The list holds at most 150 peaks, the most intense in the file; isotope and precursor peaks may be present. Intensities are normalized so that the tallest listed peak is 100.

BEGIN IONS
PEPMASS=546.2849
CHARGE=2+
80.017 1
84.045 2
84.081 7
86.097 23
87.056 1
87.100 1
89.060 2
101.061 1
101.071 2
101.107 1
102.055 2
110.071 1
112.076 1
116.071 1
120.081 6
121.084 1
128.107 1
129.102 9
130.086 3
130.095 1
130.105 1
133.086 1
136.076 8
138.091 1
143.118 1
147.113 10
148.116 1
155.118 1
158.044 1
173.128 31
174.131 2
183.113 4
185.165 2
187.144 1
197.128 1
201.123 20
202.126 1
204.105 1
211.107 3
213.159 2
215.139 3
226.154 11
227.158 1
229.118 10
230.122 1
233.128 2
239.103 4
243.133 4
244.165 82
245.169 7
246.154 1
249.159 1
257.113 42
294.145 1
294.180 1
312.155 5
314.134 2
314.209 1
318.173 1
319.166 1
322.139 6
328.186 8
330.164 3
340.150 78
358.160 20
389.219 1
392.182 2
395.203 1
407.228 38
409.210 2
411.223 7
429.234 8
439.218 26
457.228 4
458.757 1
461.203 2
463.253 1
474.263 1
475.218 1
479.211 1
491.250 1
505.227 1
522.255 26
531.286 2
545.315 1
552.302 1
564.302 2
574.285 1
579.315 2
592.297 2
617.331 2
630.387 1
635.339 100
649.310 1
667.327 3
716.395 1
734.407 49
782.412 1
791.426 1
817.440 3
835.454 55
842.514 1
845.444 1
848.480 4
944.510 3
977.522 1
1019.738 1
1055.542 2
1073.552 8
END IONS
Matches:
1. [+27.9949]-EVTVIDYPK: 0.90
Elemental formula: C50H78N10O17; Precursor error: +0.6 ppm; Backbone bonds with an ion: 8 of 8; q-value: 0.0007; Measured neutral mass: 1090.555 Da
Ion assignments:
mz,ion
84.045,immonium E-H2O
84.081,immonium K-NH3
86.097,immonium L/I
87.100,immonium L/I iso1
101.107,immonium K
102.055,immonium E
129.102,y1-H2O
130.086,y1-NH3
130.105,y1-H2O iso1
136.076,immonium Y
147.113,y1
148.116,y1 iso1
158.044,b1
173.128,int(VT-CO)
174.131,int(VT-CO) iso1
183.113,int(VT-H2O)
185.165,int(VI-CO)
201.123,int(VT)
202.126,int(VT) iso1
213.159,int(VI)
226.154,y2-H2O
227.158,y2-H2O iso1
229.118,a2
230.122,a2 iso1
239.103,b2-H2O
244.165,y2
245.169,y2 iso1
257.113,b2
314.209,int(TVI)
318.173,y5(2+)
328.186,int(VID)
330.164,a3
340.150,b3-H2O
358.160,b3
389.219,y3-H2O
392.182,int(IDY)
407.228,y3
429.234,a4
439.218,b4-H2O
457.228,b4
458.757,y8-H2O(2+)
491.250,int(VIDY)
505.227,y4-NH3
522.255,y4
552.302,b5-H2O
617.331,y5-H2O
635.339,y5
667.327,b6-H2O
716.395,y6-H2O
734.407,y6
817.440,y7-H2O
835.454,y7

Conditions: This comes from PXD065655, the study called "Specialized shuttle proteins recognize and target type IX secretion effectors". The material is from Flavobacterium johnsoniae. Sample conditions: strain: CJ1827 (streptomycin-resistant derivative of ATCC 17061); material: cell lysate; medium: Casitone Yeast Extract (CYE); extract: anti-GFP co-immunoprecipitation after DSSO cross-linking. Proteins were digested with trypsin. MS/MS acquired on Q Exactive Plus. Peaks come from MaxQuant's processed lists, in which most multiply charged fragments are given as 1+.